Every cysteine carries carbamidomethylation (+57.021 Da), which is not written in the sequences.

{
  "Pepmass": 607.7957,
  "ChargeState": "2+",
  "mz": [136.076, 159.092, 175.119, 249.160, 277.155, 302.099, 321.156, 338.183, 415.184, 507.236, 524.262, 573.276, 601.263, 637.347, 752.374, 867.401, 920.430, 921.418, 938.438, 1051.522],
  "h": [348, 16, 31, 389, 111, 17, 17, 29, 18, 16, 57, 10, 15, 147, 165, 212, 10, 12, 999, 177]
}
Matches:
1) YLADDLWYR (confidence 0.99)
Elemental formula: C58H79N13O16 | Precursor mass error: +0.1 ppm | Share of listed intensity explained: 99% | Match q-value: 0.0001 | Taxon: Trichoplusia ni | Measured neutral mass: 1213.577 Da
Ions assigned: 938.438: y7 | 249.160: a2 | 136.076: Y immonium | 867.401: y6 | 1051.522: y8 | 752.374: y5 | 637.347: y4 | 277.155: b2 | 524.262: y3 | 175.119: y1 | 338.183: y2 | 415.184: int LADD | 321.156: y2-NH3 | 302.099: int ADD | 507.236: y3-NH3 | 159.092: W immonium | 921.418: y7-NH3 | 920.430: y7-H2O

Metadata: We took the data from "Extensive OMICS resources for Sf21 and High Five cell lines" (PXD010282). Organisms in this study: Spodoptera frugiperda and Trichoplusia ni. The sample: strain: High Five; material: cells; extract: tryptic peptides, high pH reversed-phase prefractionated; method: MaxQuant Andromeda peak list, HCD FTMS. Enzyme: trypsin. Fragment m/z values are singly charged equivalents where a charge could be assigned, and as recorded otherwise.